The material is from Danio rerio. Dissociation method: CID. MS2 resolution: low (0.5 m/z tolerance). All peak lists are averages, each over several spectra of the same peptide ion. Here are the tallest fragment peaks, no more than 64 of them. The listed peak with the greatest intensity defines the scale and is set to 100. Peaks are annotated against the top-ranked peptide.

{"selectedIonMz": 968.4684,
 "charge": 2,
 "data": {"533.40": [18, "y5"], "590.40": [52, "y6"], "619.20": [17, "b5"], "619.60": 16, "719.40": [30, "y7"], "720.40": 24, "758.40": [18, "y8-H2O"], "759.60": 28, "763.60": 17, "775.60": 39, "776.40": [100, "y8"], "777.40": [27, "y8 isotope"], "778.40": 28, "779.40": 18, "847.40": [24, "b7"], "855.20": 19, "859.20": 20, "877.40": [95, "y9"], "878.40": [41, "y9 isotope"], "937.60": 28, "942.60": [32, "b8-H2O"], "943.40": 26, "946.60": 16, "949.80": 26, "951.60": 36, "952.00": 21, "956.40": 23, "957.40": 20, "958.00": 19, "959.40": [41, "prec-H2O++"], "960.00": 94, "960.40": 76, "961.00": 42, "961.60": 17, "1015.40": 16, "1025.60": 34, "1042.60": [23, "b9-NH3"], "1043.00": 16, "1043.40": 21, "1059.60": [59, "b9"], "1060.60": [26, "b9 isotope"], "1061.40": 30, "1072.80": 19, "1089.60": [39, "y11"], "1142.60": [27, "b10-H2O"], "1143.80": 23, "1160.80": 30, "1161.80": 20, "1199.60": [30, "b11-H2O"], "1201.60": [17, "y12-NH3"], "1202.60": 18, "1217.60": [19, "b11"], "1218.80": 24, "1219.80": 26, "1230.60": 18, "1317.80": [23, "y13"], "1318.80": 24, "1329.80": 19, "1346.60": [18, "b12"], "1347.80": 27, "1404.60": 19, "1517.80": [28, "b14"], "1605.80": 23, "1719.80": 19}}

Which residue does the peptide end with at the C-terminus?
K, that is, lysine.

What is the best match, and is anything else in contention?
1. DEFNIVELVTGEGNSNAK	0.99

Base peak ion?
Identity of m/z 776.40: y8 - the last 8 residues (GEGNSNAK), charge 1+.